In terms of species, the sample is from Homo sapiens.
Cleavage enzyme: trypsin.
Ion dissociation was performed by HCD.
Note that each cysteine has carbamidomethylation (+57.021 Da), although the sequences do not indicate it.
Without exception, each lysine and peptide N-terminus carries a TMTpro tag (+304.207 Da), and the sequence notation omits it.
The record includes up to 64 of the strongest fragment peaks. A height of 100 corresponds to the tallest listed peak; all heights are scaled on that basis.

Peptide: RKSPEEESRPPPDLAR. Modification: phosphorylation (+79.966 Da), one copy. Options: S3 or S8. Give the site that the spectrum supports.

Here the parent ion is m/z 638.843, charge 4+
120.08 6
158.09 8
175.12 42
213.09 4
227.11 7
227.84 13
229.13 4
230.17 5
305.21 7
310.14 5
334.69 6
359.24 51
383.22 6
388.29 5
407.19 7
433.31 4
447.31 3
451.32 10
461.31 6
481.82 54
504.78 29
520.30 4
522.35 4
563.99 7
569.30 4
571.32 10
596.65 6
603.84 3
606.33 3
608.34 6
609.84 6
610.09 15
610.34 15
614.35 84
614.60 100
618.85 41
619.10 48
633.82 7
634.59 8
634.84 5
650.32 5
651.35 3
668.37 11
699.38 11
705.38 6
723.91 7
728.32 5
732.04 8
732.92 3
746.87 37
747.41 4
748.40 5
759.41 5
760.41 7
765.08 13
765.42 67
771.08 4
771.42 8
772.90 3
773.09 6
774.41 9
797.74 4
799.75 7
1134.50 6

Result: site S3, RKS(+79.97)PEEESRPPPDLAR. S3 accounts for y9^2 at 504.78, y11^2 at 633.82 and y13^2 at 746.87, which S8 cannot do.

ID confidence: 0.99
Labelled peaks:
158.09: y1-NH3
175.12: y1
213.09: int. PD
229.13: y2-NH3
305.21: tag ion
310.14: int. PPD
334.69: y6^2
359.24: y3
383.22: y7^2
407.19: int. PPPD
433.31: a1
447.31: b2^2
461.31: b1
481.82: b3-H3PO4^2
504.78: y9^2
569.30: y10^2
571.32: y5
596.65: b9^3
614.35: precursor-H3PO4^4
614.60: precursor-H3PO4^4 isotope
633.82: y11^2
634.59: precursor-NH3^4
634.84: precursor-NH3^4 isotope
651.35: y6-NH3
668.37: y6
723.91: b7-H3PO4^2
728.32: int. PEEESR
732.04: b13^3
746.87: y13^2
747.41: y7-H2O
748.40: y7-NH3
765.42: y7
772.90: b7^2